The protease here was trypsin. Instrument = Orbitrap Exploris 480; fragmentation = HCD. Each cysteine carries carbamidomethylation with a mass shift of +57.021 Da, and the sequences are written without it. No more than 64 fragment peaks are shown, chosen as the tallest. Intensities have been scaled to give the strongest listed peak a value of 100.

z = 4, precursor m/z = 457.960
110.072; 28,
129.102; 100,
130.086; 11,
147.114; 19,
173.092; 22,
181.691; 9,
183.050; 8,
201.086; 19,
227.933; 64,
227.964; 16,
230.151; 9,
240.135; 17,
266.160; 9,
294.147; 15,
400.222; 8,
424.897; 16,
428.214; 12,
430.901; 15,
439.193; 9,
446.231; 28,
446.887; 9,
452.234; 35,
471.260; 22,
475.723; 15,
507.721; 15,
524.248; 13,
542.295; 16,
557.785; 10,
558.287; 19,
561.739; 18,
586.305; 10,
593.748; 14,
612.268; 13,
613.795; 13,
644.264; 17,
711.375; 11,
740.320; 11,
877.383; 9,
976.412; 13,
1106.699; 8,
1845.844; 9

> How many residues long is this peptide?
Residue count: 17.

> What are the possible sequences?
1. AKAEAATGDHHTDTEM[Oxidation]K (high, 99%)

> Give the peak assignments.
110.072 imm H, 129.102 y1-H2O, 130.086 y1-NH3, 147.114 y1, 230.151 y2-CH4SO, 294.147 y2, 400.222 b4, 439.193 y7^2+, 471.260 b5, 475.723 y8-CH4SO^2+, 507.721 y8^2+, 524.248 y4, 542.295 b6, 593.748 y10^2+, 644.264 y11^2+, 740.320 y6, 877.383 y7

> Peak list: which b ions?
b4, b5 and b6.

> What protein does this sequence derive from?
peptidylprolyl isomerase (FKBP4, A0A0P6JID0, Heterocephalus glaber), residues 425 to 441 (other genes whose proteins hold it: 1).